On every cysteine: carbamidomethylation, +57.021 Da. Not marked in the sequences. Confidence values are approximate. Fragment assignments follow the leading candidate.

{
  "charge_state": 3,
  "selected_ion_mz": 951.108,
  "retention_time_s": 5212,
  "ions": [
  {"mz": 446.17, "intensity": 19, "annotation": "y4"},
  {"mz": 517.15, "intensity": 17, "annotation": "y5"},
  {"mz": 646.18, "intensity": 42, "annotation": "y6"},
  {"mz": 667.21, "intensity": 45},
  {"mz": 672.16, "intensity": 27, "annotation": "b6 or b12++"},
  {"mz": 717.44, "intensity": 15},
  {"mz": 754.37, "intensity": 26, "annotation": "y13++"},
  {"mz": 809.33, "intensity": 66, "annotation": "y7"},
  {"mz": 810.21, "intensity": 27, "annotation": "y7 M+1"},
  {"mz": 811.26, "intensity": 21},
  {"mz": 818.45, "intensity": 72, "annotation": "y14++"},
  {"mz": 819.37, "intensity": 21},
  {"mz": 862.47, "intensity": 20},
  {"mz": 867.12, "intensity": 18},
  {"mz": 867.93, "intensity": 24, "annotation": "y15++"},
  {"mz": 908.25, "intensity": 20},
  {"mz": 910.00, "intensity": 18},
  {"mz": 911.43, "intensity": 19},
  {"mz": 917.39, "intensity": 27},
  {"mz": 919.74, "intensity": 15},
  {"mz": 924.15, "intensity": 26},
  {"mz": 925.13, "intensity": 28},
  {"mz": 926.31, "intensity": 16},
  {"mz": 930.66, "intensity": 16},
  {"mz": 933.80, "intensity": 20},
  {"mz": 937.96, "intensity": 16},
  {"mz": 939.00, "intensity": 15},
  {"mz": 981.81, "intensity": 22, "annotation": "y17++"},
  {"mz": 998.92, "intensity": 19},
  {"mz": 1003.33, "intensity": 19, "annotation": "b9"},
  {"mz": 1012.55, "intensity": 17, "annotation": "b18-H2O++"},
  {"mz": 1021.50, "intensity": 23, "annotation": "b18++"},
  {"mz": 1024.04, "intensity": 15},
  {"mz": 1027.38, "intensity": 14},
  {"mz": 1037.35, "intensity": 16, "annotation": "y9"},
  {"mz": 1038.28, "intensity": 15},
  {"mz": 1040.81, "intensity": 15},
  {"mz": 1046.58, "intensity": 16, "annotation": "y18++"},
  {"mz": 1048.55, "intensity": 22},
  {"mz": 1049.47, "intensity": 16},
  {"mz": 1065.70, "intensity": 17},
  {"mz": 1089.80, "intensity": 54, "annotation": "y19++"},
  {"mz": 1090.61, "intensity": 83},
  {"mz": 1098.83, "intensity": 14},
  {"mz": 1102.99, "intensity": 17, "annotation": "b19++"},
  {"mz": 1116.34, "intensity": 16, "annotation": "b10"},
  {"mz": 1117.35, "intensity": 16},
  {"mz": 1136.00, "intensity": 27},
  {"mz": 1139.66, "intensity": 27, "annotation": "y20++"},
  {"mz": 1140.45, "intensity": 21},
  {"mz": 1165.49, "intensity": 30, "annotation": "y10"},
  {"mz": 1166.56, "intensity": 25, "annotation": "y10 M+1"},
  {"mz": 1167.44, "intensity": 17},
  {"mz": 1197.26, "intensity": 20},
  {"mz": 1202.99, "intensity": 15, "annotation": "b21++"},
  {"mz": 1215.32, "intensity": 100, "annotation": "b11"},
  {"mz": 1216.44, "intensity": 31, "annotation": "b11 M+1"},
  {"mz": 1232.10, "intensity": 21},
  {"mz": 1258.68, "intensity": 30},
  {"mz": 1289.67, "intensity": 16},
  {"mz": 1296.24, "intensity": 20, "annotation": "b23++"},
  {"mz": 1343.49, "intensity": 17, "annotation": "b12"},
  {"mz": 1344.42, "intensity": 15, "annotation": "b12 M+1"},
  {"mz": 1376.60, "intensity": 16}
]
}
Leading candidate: ENDDVVSEDLVQQDVQDLYEAGELK with an M+1 precursor (0.90)
Elemental formula: C120H188N30O50 | Theoretical neutral mass: 2849.3091 Da | Cleavages seen: 15 of 24 | Residues whose order the peaks leave open: E1-V5, Q13-V15, D17-L18, G22-E23, L24-K25

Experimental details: The proteins underwent trypsin digestion. MS2 fragmentation method: CID. Fragment tolerance: 0.5 m/z.